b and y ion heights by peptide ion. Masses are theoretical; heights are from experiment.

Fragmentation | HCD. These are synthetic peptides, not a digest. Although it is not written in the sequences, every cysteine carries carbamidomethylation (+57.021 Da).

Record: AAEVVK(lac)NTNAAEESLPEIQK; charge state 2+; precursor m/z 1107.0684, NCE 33
1842.944 = 26 <y16>, 1743.876 = 59 <y15>, 1543.760 = 142 <y14>
1429.717 = 80 <y13>, 1328.669 = 65 <y12>, 1214.626 = 74 <y11>
1143.589 = 138 <y10>, 1072.552 = 92 <y9>, 1071.550 = 21 <y19++>
1070.548 = 47 <b10>, 943.509 = 102 <y8>, 885.468 = 26 <b8>
814.467 = 114 <y7>, 784.420 = 18 <b7>, 727.435 = 98 <y6>
670.377 = 61 <b6>, 614.351 = 999 <y5>, 517.298 = 28 <y4>
470.261 = 125 <b5>, 388.255 = 142 <y3>, 371.193 = 424 <b4>
275.171 = 116 <y2>, 272.124 = 438 <b3>, 147.113 = 46 <y1>
143.081 = 163 <b2>

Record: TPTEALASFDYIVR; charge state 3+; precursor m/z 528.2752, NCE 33
1033.484 = 34 <b10>, 970.499 = 40 <y8>, 899.462 = 226 <y7>
812.430 = 237 <y6>, 771.388 = 38 <b8>, 684.356 = 104 <b7>
665.362 = 999 <y5>, 613.319 = 260 <b6>, 550.335 = 881 <y4>
500.235 = 346 <b5>, 429.198 = 79 <b4>, 387.271 = 505 <y3>
300.155 = 52 <b3>, 274.187 = 305 <y2>, 199.108 = 99 <b2>
175.119 = 313 <y1>

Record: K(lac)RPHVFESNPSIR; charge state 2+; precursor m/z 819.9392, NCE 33
1282.654 = 999 <y11>, 1167.591 = 377 <b9>, 1048.542 = 186 <y9>
966.516 = 151 <b7>, 949.474 = 390 <y8>, 802.405 = 301 <y7>
690.405 = 107 <b5>, 673.363 = 312 <y6>, 641.831 = 278 <y11++>
584.299 = 164 <b9++>, 472.288 = 119 <y4>, 357.224 = 688 <b2>
175.119 = 689 <y1>

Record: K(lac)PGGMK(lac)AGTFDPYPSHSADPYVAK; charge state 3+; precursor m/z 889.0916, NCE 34
1331.630 = 286 <b12>, 1234.577 = 129 <b11>, 1233.076 = 340 <y23++>
1224.562 = 138 <b22++>, 1184.549 = 197 <y22++>, 1127.528 = 828 <y20++>
1119.550 = 681 <b10>, 1074.521 = 999 <y10>, 987.457 = 327 <b18++>
961.950 = 114 <y18++>, 951.938 = 91 <b17++>, 926.431 = 197 <y17++>
908.422 = 102 <b16++>, 412.219 = 135 <b4>, 298.176 = 414 <b2>
218.150 = 244 <y2>, 147.113 = 205 <y1>

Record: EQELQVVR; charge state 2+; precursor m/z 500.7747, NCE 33
871.500 = 23 <y7>, 743.441 = 999 <y6>, 628.294 = 7 <b5>
614.398 = 618 <y5>, 501.314 = 877 <y4>, 387.151 = 35 <b3>
373.256 = 570 <y3>, 307.703 = 16 <y5++>, 274.187 = 448 <y2>
258.108 = 113 <b2>, 175.119 = 642 <y1>

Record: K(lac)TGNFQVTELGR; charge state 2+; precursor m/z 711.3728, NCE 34
1221.622 = 488 <y11>, 1120.575 = 999 <y10>, 1077.521 = 8 <b9>
1063.553 = 155 <y9>, 949.510 = 406 <y8>, 847.431 = 10 <b7>
802.442 = 426 <y7>, 748.362 = 20 <b6>, 674.383 = 362 <y6>
620.304 = 96 <b5>, 575.315 = 493 <y5>, 474.267 = 143 <y4>
473.235 = 97 <b4>, 359.193 = 65 <b3>, 345.224 = 236 <y3>
302.171 = 242 <b2>, 232.140 = 193 <y2>, 175.119 = 211 <y1>

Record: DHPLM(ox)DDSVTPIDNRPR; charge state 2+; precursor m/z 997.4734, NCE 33
1337.604 = 74 <b12>, 1269.655 = 201 <y11>, 1154.628 = 315 <y10>
939.960 = 623 <y16++>, 871.431 = 206 <y15++>, 610.265 = 89 <b5>
577.817 = 129 <y10++>, 542.316 = 999 <y4>, 463.230 = 82 <b4>
350.146 = 93 <b3>, 272.172 = 529 <y2>, 253.093 = 507 <b2>
175.119 = 619 <y1>

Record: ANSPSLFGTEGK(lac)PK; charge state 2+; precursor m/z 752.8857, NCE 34
1319.684 = 79 <y12>, 1232.652 = 396 <y11>, 1135.599 = 373 <y10>
1048.567 = 307 <y9>, 935.483 = 999 <y8>, 875.426 = 17 <b9>
788.415 = 928 <y7>, 731.393 = 152 <y6>, 717.367 = 27 <y13++>
717.357 = 27 <b7>, 660.346 = 30 <y12++>, 630.346 = 152 <y5>
616.830 = 202 <y11++>, 570.288 = 26 <b6>, 501.303 = 253 <y4>
444.282 = 106 <y3>, 370.172 = 16 <b4>, 273.119 = 181 <b3>
244.166 = 550 <y2>, 186.087 = 370 <b2>, 147.113 = 97 <y1>

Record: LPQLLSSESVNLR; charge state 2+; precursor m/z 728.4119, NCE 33
1245.680 = 114 <y11>, 1117.621 = 406 <y10>, 1004.537 = 638 <y9>
891.453 = 999 <y8>, 804.421 = 294 <y7>, 717.389 = 149 <y6>
671.870 = 68 <y12++>, 588.346 = 236 <y5>, 565.371 = 66 <b5>
501.314 = 50 <y4>, 452.287 = 401 <b4>, 402.246 = 64 <y3>
339.203 = 916 <b3>, 288.203 = 46 <y2>, 211.144 = 183 <b2>
175.119 = 249 <y1>

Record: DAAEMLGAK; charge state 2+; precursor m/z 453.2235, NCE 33
719.376 = 738 <y7>, 648.339 = 375 <y6>, 519.296 = 446 <y5>
388.255 = 338 <y4>, 387.151 = 51 <b4>, 275.171 = 462 <y3>
258.108 = 158 <b3>, 218.150 = 210 <y2>, 187.071 = 839 <b2>
147.113 = 999 <y1>

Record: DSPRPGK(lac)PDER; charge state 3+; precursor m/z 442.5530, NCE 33
870.432 = 239 <y7>, 810.410 = 17 <b7>, 773.379 = 25 <y6>
562.296 = 731 <y9++>, 516.241 = 400 <y4>, 513.770 = 27 <y8++>
456.220 = 11 <b4>, 454.235 = 12 <b8++>, 435.719 = 34 <y7++>
419.188 = 116 <y3>, 304.162 = 999 <y2>, 258.624 = 153 <y4++>
203.066 = 113 <b2>, 175.119 = 312 <y1>

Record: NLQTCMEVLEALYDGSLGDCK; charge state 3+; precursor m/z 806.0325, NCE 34
1327.583 = 79 <y12>, 1218.549 = 100 <b10>, 1198.541 = 242 <y11>
1127.504 = 286 <y10>, 1014.420 = 999 <y9>, 976.423 = 470 <b8>
877.354 = 309 <b7>, 851.356 = 751 <y8>, 748.312 = 125 <b6>
736.329 = 608 <y7>, 679.308 = 90 <y6>, 617.271 = 76 <b5>
592.276 = 238 <y5>, 479.192 = 520 <y4>, 457.241 = 85 <b4>
422.170 = 136 <y3>, 356.193 = 154 <b3>, 307.143 = 806 <y2>
228.134 = 241 <b2>, 147.113 = 234 <y1>

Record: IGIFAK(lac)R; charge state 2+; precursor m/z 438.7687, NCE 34
763.446 = 999 <y6>, 706.425 = 206 <y5>, 593.341 = 918 <y4>
446.272 = 349 <y3>, 375.235 = 79 <y2>, 297.174 = 13 <y4++>
284.197 = 32 <b3>, 175.119 = 285 <y1>, 171.113 = 201 <b2>